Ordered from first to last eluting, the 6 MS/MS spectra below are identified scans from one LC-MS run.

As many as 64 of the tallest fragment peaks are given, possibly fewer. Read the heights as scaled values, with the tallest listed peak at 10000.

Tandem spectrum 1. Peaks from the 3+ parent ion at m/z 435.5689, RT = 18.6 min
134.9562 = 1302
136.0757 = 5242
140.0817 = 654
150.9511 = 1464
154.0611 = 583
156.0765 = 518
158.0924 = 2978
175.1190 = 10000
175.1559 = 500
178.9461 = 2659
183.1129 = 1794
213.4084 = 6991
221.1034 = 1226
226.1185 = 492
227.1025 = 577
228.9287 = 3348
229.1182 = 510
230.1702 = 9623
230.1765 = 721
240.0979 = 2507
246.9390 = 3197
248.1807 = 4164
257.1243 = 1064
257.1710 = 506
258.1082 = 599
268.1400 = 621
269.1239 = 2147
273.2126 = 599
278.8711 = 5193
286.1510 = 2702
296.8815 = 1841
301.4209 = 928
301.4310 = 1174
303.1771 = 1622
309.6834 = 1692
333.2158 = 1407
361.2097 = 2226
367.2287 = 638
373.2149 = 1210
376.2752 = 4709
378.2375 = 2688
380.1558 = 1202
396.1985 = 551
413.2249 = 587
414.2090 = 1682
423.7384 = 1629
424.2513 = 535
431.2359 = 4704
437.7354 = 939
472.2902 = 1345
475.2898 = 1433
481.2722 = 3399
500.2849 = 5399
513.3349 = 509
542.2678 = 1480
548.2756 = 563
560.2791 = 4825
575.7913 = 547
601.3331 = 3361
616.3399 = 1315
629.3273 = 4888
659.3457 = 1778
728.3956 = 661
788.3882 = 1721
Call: [TMT6plex]-MREVEQQR 99%
Chemical formula: C50[13C]4H94N17[15N]O17S
Mass error: -1.6 ppm
Intensity explained: 43%
Bonds covered: 7 of 7
Species: Mus musculus
Labelled peaks: y1-NH3+ at 158.0924, y1+ at 175.1190, intact tag at 230.1702, y2-NH3+ at 286.1510, y2+ at 303.1771, a1+ at 333.2158, b1+ at 361.2097, b4++ at 373.2149, y3-H2O+ at 413.2249, y3-NH3+ at 414.2090, y3+ at 431.2359, b5++ at 437.7354, b2-NH3+ at 500.2849, y4-H2O+ at 542.2678, y4+ at 560.2791, b3-NH3+ at 629.3273, y5+ at 659.3457, b4-NH3+ at 728.3956, y6+ at 788.3882

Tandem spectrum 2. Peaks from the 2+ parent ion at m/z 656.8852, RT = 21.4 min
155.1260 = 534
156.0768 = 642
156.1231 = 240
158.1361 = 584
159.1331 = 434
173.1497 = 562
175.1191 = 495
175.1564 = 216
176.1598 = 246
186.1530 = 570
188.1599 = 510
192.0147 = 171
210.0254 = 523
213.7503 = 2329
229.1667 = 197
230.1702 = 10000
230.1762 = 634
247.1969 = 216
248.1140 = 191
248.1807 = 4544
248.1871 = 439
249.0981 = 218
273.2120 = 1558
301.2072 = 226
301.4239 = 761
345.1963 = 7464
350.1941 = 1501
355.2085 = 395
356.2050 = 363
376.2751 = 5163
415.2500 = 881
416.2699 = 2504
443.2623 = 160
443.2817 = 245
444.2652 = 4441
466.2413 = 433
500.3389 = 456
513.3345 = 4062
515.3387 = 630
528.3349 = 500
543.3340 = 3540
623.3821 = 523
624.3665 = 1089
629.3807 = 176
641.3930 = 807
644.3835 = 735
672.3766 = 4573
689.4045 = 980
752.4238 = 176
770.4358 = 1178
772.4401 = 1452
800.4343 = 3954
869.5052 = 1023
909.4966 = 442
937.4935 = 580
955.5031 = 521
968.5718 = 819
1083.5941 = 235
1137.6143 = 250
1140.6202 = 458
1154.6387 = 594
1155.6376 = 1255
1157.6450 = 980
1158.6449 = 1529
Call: [TMT6plex]-DVVEQHK[TMT6plex] 99%
Chemical formula: C52[13C]8H99N13[15N]2O17
Mass error: +0.5 ppm
Intensity explained: 66%
Bonds covered: 6 of 6
Labelled peaks: intact tag at 230.1702, b1+ at 345.1963, y1+ at 376.2751, a2+ at 416.2699, b2+ at 444.2652, y2+ at 513.3345, a3+ at 515.3387, b3+ at 543.3340, y3-H2O+ at 623.3821, y3-NH3+ at 624.3665, y3+ at 641.3930, a4+ at 644.3835, b4+ at 672.3766, y4-H2O+ at 752.4238, y4+ at 770.4358, a5+ at 772.4401, b5+ at 800.4343, y5+ at 869.5052, a6+ at 909.4966, b6+ at 937.4935, y6+ at 968.5718

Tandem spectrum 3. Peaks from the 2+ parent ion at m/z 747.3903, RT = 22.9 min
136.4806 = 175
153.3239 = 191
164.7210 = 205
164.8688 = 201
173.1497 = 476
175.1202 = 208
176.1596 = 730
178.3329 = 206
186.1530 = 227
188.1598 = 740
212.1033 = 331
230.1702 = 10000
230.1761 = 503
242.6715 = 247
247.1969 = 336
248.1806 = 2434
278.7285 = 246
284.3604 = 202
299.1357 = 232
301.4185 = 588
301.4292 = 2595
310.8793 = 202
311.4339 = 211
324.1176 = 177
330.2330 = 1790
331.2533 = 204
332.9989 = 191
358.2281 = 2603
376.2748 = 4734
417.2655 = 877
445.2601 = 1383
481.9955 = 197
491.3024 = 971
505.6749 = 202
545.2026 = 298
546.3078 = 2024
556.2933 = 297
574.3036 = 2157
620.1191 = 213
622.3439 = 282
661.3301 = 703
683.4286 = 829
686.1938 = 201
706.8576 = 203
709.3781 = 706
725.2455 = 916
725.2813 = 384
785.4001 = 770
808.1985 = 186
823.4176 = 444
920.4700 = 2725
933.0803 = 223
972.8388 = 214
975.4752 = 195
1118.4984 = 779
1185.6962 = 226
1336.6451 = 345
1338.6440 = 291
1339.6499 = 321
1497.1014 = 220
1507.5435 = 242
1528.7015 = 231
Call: [TMT6plex]-QSEPNSMDK[TMT6plex] 99%
Chemical formula: C56[13C]8H106N14[15N]2O22S
Mass error: +4.2 ppm
Intensity explained: 65%
Bonds covered: 8 of 8
Species: Mus musculus
Labelled peaks: int PN at 212.1033, intact tag at 230.1702, int PNS at 299.1357, a1+ at 330.2330, b1+ at 358.2281, y1+ at 376.2748, a2+ at 417.2655, b2+ at 445.2601, y2+ at 491.3024, int PNSMD at 545.2026, a3+ at 546.3078, b3-H2O+ at 556.2933, b3+ at 574.3036, y3+ at 622.3439, y4+ at 709.3781, b5+ at 785.4001, y5+ at 823.4176, y6+ at 920.4700, b8+ at 1118.4984

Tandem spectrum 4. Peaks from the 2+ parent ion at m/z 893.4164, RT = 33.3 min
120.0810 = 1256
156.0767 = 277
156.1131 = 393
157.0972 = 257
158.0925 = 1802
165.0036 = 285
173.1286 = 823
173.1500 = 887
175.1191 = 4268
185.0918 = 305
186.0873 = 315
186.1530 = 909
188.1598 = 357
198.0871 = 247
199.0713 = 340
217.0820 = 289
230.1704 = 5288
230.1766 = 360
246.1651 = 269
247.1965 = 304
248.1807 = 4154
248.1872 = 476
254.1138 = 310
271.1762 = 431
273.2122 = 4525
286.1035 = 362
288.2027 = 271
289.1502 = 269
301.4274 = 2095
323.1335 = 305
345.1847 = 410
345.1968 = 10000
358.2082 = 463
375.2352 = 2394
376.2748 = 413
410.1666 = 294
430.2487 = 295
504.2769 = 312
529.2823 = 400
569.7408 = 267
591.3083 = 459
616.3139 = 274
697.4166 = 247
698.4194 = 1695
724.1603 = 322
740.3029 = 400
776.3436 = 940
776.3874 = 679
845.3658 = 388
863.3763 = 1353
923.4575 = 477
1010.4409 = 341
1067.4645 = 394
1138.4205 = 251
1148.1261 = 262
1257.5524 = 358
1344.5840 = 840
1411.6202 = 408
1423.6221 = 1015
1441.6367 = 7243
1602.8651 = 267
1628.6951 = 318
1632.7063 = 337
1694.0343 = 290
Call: [TMT6plex]-DPSSC[Carbamidomethyl]SFGQSESLR 99%
Chemical formula: C70[13C]4H117N20[15N]O28S
Mass error: -1.1 ppm
Intensity explained: 64%
Bonds covered: 13 of 13
Labelled peaks: Imm-F at 120.0810, int PS-CO at 157.0972, y1-NH3+ at 158.0925, y1+ at 175.1191, int PS at 185.0918, int GQ at 186.0873, int SE-H2O at 199.0713, int SE at 217.0820, intact tag at 230.1704, y2-NH3+ at 271.1762, y2+ at 288.2027, b1+ at 345.1968, y3-NH3+ at 358.2082, y3+ at 375.2352, y4+ at 504.2769, b3+ at 529.2823, y5+ at 591.3083, b4+ at 616.3139, b5+ at 776.3436, y7+ at 776.3874, b6-H2O+ at 845.3658, b6+ at 863.3763, y8+ at 923.4575, b7+ at 1010.4409, b8+ at 1067.4645, y11+ at 1257.5524, y12+ at 1344.5840, y13-H2O+ at 1423.6221, y13+ at 1441.6367

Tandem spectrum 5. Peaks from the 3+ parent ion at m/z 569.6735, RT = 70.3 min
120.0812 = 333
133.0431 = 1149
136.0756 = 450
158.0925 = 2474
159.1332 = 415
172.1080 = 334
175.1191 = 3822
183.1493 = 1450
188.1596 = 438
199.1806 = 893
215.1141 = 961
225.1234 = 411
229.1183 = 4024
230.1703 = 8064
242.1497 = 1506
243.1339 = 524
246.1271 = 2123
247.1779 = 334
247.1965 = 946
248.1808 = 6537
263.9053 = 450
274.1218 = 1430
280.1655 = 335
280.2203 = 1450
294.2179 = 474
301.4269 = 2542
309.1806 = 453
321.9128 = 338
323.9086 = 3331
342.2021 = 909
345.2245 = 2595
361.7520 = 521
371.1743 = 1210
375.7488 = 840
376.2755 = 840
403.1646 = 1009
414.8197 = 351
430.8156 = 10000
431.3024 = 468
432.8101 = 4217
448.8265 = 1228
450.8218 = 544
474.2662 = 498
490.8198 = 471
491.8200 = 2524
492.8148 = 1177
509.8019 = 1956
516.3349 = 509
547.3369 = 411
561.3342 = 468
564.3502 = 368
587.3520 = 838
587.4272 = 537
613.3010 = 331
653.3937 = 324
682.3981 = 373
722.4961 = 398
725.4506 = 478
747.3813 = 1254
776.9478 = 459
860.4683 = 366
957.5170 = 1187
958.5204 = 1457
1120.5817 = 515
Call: [TMT6plex]-K[TMT6plex]YPIC[Carbamidomethyl]IELGR 99%
Chemical formula: C72[13C]8H133N17[15N]2O19S
Mass error: +1.9 ppm
Intensity explained: 29%
Bonds covered: 8 of 9
Species: Mus musculus
Labelled peaks: Imm-C(cam) at 133.0431, Imm-Y at 136.0756, y1-NH3+ at 158.0925, y1+ at 175.1191, y2-NH3+ at 215.1141, intact tag at 230.1703, b1++ at 294.2179, y3+ at 345.2245, b2++ at 375.7488, y4+ at 474.2662, y5+ at 587.3520, b1+ at 587.4272, a2+ at 722.4961, y6+ at 747.3813, y7+ at 860.4683, y8+ at 957.5170, y9+ at 1120.5817

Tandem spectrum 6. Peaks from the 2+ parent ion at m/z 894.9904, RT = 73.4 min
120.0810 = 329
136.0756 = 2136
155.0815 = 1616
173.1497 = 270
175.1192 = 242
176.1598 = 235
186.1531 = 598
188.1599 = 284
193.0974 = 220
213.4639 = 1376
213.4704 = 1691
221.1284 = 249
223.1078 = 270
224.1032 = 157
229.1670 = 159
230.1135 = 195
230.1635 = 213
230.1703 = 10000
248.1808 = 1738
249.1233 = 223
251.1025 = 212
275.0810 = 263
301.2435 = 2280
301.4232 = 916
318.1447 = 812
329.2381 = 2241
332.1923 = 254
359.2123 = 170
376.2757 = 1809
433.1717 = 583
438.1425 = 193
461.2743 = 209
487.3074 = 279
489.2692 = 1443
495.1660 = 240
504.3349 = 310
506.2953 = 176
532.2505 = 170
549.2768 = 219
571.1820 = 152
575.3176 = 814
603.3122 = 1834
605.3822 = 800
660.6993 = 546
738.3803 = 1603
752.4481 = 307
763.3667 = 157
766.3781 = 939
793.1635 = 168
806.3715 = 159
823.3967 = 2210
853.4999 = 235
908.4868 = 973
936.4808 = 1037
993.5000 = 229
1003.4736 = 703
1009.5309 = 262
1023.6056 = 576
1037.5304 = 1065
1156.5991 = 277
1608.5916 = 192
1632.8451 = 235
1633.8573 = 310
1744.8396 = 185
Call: [TMT6plex]-VC[Carbamidomethyl]NYGLTFTQK[TMT6plex] 99%
Chemical formula: C75[13C]8H131N17[15N]2O22S
Mass error: +0.9 ppm
Intensity explained: 69%
Bonds covered: 10 of 10
Species: Mus musculus
Labelled peaks: Imm-F at 120.0810, Imm-Y at 136.0756, int TF-CO at 221.1284, int TQ at 230.1135, intact tag at 230.1703, int TF at 249.1233, int C[Carbamidomethyl]N at 275.0810, a1+ at 301.2435, b1+ at 329.2381, y1+ at 376.2757, int C[Carbamidomethyl]NY at 438.1425, a2+ at 461.2743, y2-NH3+ at 487.3074, b2+ at 489.2692, int C[Carbamidomethyl]NYG at 495.1660, y2+ at 504.3349, a3+ at 575.3176, b3+ at 603.3122, y3+ at 605.3822, a4+ at 738.3803, y4+ at 752.4481, b4+ at 766.3781, b5-NH3+ at 806.3715, b5+ at 823.3967, y5+ at 853.4999, a6+ at 908.4868, b6+ at 936.4808, a7+ at 1009.5309, y7+ at 1023.6056, b7+ at 1037.5304

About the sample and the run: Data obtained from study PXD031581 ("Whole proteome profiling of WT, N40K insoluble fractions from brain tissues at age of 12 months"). This sample is of Mus musculus origin. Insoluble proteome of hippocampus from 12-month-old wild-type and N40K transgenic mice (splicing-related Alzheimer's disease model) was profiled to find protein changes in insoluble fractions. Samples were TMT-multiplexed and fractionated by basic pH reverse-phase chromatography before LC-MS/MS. Experimental condition: run type: fraction series; material: hippocampus; time: 12 months of age; extract: RIPA-insoluble fraction (8 M urea, 2% SDS); tmt mix: wild type and N40K transgenic; fraction: 29. The digestion used trypsin. Fragmentation was carried out by HCD, with Q Exactive HF as the instrument.